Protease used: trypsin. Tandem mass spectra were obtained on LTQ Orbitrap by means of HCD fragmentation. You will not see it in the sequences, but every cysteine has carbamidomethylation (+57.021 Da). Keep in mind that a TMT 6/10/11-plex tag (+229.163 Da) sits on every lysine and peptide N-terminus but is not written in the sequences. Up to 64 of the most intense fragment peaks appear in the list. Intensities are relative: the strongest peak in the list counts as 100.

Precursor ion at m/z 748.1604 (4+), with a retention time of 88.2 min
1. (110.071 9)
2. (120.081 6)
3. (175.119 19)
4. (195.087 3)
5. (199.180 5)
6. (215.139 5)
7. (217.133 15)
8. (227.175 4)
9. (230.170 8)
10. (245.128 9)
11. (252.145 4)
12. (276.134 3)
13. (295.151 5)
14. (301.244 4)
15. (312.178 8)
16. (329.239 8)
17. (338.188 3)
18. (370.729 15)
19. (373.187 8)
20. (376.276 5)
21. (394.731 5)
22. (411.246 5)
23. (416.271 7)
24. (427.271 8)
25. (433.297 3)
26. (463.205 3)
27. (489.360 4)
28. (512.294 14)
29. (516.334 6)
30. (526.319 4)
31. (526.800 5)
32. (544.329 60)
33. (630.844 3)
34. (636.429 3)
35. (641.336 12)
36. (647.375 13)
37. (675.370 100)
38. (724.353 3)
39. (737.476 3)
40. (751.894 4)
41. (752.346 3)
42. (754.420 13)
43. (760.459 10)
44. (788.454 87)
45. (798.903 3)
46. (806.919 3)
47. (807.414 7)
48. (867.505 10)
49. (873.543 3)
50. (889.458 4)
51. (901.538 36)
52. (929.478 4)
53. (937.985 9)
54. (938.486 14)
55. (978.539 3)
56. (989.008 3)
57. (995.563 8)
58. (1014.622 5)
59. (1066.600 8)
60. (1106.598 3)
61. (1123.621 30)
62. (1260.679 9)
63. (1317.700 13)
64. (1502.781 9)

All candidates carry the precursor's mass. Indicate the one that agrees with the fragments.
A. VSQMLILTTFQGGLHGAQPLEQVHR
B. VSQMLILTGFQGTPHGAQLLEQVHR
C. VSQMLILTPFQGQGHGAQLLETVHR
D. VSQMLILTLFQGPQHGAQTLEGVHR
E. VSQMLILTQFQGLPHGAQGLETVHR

The answer is C.

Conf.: 0.99
Ions assigned: y1 175.119; y2 312.178; y3 411.246; y4 512.294; y5 641.336; y6 754.420; y6+++ 252.145; y7 867.505; y8 995.563; y9 1066.600; y10 1123.621; y11 1260.679; y11++ 630.844; y12 1317.700; y14 1502.781; y14++ 751.894; y16++ 889.458; y17++ 937.985; b1 329.239; b2 416.271; b3 544.329; b4 675.370; b5 788.454; b6 901.538; b7 1014.622; y2-NH3 295.151; y8-NH3 978.539; y10-NH3 1106.598; y15-H2O++ 806.919; y15-NH3++ 807.414; y17-NH3++ 929.478; b3-H2O 526.319; a1 301.244; a3 516.334; a4 647.375; a5 760.459; a6 873.543; int(GH) 195.087; int(LI-CO) 199.180; int(LT) 215.139; int(PF-CO) 217.133; int(LI) 227.175; int(PF) 245.128; int(FQ) 276.134; int(PFQ) 373.187; H immonium 110.071; F immonium 120.081; cleaved tag 230.170; y17++ isotope 938.486